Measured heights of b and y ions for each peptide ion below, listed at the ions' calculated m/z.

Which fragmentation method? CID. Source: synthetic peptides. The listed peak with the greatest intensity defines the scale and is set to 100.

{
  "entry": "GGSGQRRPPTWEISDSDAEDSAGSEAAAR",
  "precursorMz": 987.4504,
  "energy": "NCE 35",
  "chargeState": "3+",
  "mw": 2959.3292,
  "moz": [1651.7042, 1538.6201, 1452.1611, 1451.5881, 1393.6161, 1380.1344, 1336.5612, 1322.5790, 1287.5944, 1249.5292, 1222.5391, 1209.5438, 1179.0231, 1150.5123, 1134.5022, 1131.4933, 1114.9938, 1082.9669, 1071.4778, 1063.4651, 1013.9643, 949.4430, 934.4225, 913.9244, 893.4700, 890.8770, 856.4109, 819.3955, 812.8950, 755.3815, 732.3635, 726.2977, 711.8655, 699.3645, 661.3264, 655.3234, 625.2682, 590.8021, 543.2634, 517.2729, 388.2303],
  "ab": [2, 3, 1, 2, 6, 3, 31, 3, 9, 2, 2, 2, 2, 2, 35, 8, 2, 1, 53, 6, 6, 6, 9, 85, 2, 2, 3, 38, 100, 3, 3, 1, 2, 6, 4, 8, 2, 2, 2, 1, 4],
  "ion": ["y17", "y16", "y28++", "y15", "b28++", "y26++", "y14", "b26++", "y24++", "y13", "b24++", "y23++", "b23++", "b22++", "y12", "y22++", "b21++", "y21++", "b20++", "y11", "b19++", "b18++", "y10", "b17++", "b9", "y18++", "b16++", "y9", "b15++", "b14++", "y8", "y15++", "b13++", "b7", "y7", "b12++", "y13++", "b11++", "b6", "y5", "y4"]
}

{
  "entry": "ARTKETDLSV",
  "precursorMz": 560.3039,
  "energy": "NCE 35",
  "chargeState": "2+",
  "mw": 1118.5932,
  "moz": [1002.5214, 915.4894, 892.4622, 802.4053, 791.4146, 687.3784, 663.3196, 586.3307, 534.2770, 524.7853, 501.7644, 458.2484, 457.2881, 446.7347, 433.2293, 401.7063, 396.2109, 344.1928, 329.1932, 318.2024, 293.6690, 228.1455, 205.1183],
  "ab": [3, 42, 5, 51, 2, 15, 1, 19, 6, 4, 71, 100, 19, 1, 3, 29, 2, 15, 5, 6, 2, 9, 15],
  "ion": ["b9", "b8", "y8", "b7", "y7", "b6", "y6", "b5", "y5", "y9++", "b9++", "b8++", "b4", "y8++", "y4", "b7++", "y7++", "b6++", "b3", "y3", "b5++", "b2", "y2"]
}

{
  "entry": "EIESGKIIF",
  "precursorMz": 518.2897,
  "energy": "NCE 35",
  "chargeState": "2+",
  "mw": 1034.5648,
  "moz": [870.4931, 793.4454, 757.4091, 664.4028, 644.3250, 577.3708, 459.2086, 435.7502, 397.2263, 392.2544, 379.2082, 372.1765, 279.1703, 243.1339, 166.0863],
  "ab": [80, 60, 22, 60, 4, 36, 4, 20, 22, 9, 2, 9, 38, 18, 100],
  "ion": ["b8", "y7", "b7", "y6", "b6", "y5", "b4", "b8++", "y7++", "y3", "b7++", "b3", "y2", "b2", "y1"]
}

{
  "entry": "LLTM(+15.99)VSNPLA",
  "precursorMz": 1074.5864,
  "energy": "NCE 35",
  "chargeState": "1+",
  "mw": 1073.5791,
  "moz": [985.5387, 961.5023, 872.4546, 848.4182, 775.4019, 747.3705, 661.3589, 600.3351, 574.3269, 501.2667, 475.2585, 414.2347, 328.2231],
  "ab": [100, 2, 23, 19, 98, 16, 13, 5, 26, 2, 5, 3, 2],
  "ion": ["b9", "y9", "b8", "y8", "b7", "y7", "b6", "y6", "b5", "y5", "b4", "y4", "b3"]
}

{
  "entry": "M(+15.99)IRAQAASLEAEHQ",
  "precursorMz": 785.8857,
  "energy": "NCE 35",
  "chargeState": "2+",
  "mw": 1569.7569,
  "moz": [1424.6951, 1287.6361, 1158.5936, 1154.5437, 1087.5564, 958.5139, 955.4479, 884.4108, 845.4298, 813.3737, 758.3978, 726.3417, 712.8512, 687.3607, 655.8260, 644.3217, 616.3235, 613.2576, 579.8004, 544.2819, 484.2150, 413.1779, 284.1353],
  "ab": [2, 63, 20, 2, 27, 12, 5, 5, 7, 7, 12, 5, 100, 5, 2, 2, 5, 7, 5, 5, 12, 5, 12],
  "ion": ["b13", "b12", "b11", "y11", "b10", "b9", "y9", "y8", "b8", "y7", "b7", "y6", "b13++", "b6", "y12++", "b12++", "b5", "y5", "b11++", "b10++", "y4", "y3", "y2"]
}

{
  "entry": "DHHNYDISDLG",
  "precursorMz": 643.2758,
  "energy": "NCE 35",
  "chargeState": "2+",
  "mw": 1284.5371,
  "moz": [1097.4282, 982.4013, 896.3996, 895.3693, 782.3567, 667.2583, 619.2933, 605.7598, 585.7623, 549.2178, 504.2664, 491.7043, 448.1883, 391.1823, 189.1234],
  "ab": [12, 3, 7, 17, 5, 3, 2, 85, 3, 100, 3, 3, 5, 4, 1],
  "ion": ["b9", "b8", "y8", "b7", "y7", "b5", "y6", "b10++", "y10++", "b9++", "y5", "b8++", "b7++", "y4", "y2"]
}

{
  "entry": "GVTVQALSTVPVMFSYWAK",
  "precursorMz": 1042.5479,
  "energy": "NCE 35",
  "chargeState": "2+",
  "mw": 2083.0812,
  "moz": [1937.9830, 1727.8826, 1599.8240, 1528.7869, 1430.7712, 1415.7028, 1328.6708, 1283.7028, 1227.6230, 1152.6624, 1128.5547, 964.5029, 956.5411, 932.4335, 913.9791, 864.4449, 857.4727, 801.3930, 800.4156, 764.8970, 756.4250, 708.3550, 669.3930, 654.3246, 567.2925, 556.3090, 404.2292],
  "ab": [1, 3, 4, 7, 1, 27, 17, 1, 29, 2, 100, 2, 11, 6, 2, 3, 5, 4, 2, 4, 4, 2, 8, 4, 2, 3, 1],
  "ion": ["b18", "y15", "y14", "y13", "b14", "y12", "y11", "b13", "y10", "b12", "y9", "y17++", "b10", "y7", "y16++", "y15++", "b9", "y6", "y14++", "y13++", "b8", "y12++", "b7", "y5", "y4", "b6", "y3"]
}

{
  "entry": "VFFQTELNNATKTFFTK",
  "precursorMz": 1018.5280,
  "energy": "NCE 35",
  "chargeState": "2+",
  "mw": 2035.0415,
  "moz": [1889.9432, 1789.9119, 1788.8955, 1642.8435, 1641.8271, 1514.7849, 1494.7587, 1413.7373, 1393.7111, 1284.6947, 1265.6161, 1171.6106, 1164.5684, 1093.5312, 1057.5676, 979.4883, 968.9938, 945.4753, 943.5247, 895.4596, 894.9514, 872.4876, 865.4454, 821.4172, 771.4399, 757.8961, 752.3614, 747.8830, 707.3723, 697.3591, 643.3450, 642.8510, 623.3188, 586.3090, 542.2973, 522.2711, 472.2660, 395.2289, 394.2125],
  "ab": [5, 17, 13, 22, 17, 39, 19, 33, 4, 58, 6, 64, 15, 7, 31, 10, 12, 9, 24, 100, 2, 34, 8, 13, 24, 11, 8, 3, 4, 2, 42, 2, 5, 1, 21, 4, 1, 20, 4],
  "ion": ["b16", "y15", "b15", "y14", "b14", "y13", "b13", "y12", "b12", "y11", "b11", "y10", "b10", "b9", "y9", "b8", "y16++", "b16++", "y8", "y15++", "b15++", "y7", "b7", "b14++", "y6", "y13++", "b6", "b13++", "y12++", "b12++", "y5", "y11++", "b5", "y10++", "y4", "b4", "y8++", "y3", "b3"]
}